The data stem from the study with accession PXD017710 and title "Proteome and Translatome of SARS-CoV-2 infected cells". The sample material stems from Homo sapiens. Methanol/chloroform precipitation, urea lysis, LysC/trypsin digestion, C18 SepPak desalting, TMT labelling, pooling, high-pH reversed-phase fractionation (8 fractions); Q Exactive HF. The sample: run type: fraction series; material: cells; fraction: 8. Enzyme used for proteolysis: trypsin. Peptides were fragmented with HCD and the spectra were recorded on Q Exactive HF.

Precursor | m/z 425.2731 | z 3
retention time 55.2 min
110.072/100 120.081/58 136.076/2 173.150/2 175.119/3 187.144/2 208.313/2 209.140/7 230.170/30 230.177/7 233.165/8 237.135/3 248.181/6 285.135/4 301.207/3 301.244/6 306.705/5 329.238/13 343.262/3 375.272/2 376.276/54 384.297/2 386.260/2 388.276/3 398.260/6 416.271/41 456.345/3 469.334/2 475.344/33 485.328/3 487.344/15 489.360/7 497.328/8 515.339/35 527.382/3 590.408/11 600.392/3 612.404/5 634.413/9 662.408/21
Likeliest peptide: [+229.1629]-VSVFHVK[+229.1629]
ID confidence: 99%
PTMs: a TMT 6/10/11-plex tag on the N-terminus and a TMT 6/10/11-plex tag on K7
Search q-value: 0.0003
Protein's organism: Homo sapiens
Neutral mass: 1272.797 Da
Assignments: 110.072 Imm-H; 120.081 Imm-F; 209.140 int HV-CO; 230.170 tag ion; 237.135 int HV; 285.135 int FH; 301.244 a1; 306.705 y3^2; 329.238 b1; 376.276 y1; 388.276 a2; 398.260 b2-H2O; 416.271 b2; 475.344 y2; 487.344 a3; 497.328 b3-H2O; 515.339 b3; 612.404 y3; 634.413 a4; 662.408 b4